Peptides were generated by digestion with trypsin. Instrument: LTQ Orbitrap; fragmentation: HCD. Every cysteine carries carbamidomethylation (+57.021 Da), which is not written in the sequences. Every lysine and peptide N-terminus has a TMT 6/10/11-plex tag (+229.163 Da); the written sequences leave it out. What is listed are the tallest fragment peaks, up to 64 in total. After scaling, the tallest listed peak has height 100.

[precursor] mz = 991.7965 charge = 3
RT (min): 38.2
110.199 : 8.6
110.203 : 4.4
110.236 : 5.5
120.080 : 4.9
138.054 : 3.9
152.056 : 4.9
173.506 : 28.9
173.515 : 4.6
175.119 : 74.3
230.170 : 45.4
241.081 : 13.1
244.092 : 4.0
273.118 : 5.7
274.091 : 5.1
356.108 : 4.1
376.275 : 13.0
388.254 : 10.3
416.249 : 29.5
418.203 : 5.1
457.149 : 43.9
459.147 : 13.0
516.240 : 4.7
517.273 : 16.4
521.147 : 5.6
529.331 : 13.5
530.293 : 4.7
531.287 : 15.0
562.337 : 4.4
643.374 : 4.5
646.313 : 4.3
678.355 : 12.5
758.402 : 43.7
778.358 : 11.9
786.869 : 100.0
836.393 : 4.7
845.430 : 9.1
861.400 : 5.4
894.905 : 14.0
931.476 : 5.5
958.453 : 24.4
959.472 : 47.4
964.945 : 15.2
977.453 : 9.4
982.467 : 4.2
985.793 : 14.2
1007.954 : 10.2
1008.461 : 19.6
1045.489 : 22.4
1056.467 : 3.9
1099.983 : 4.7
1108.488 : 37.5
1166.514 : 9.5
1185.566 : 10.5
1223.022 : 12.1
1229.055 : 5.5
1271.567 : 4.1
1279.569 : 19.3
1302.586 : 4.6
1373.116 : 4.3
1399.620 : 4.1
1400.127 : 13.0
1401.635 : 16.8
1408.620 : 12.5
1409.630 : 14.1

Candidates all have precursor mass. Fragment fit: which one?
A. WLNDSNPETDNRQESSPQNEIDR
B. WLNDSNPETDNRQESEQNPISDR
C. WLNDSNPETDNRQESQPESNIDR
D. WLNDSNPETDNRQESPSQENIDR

D

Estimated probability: 99%
Matched peaks:
m/z 175.119: y1
m/z 517.273: y4
m/z 646.313: y5
m/z 861.400: y7
m/z 958.453: y8
m/z 1045.489: y9
m/z 1302.586: y11
m/z 786.869: y13 2+
m/z 894.905: y15 2+
m/z 1007.954: y17 2+
m/z 1108.488: y19 2+
m/z 1223.022: y21 2+
m/z 1279.569: y22 2+
m/z 416.249: b1
m/z 529.331: b2
m/z 643.374: b3
m/z 758.402: b4
m/z 845.430: b5
m/z 959.472: b6
m/z 1185.566: b8
m/z 1401.635: b10
m/z 836.393: b12 2+
m/z 964.945: b14 2+
m/z 1008.461: b15 2+
m/z 1229.055: b19 2+
m/z 1400.127: b22 2+
m/z 273.118: y2-NH3
m/z 778.358: y13-NH3 2+
m/z 1056.467: y18-NH3 2+
m/z 1099.983: y19-NH3 2+
m/z 388.254: a1
m/z 931.476: a6
m/z 985.793: p-H2O 3+
m/z 244.092: EN internal
m/z 230.170: intact tag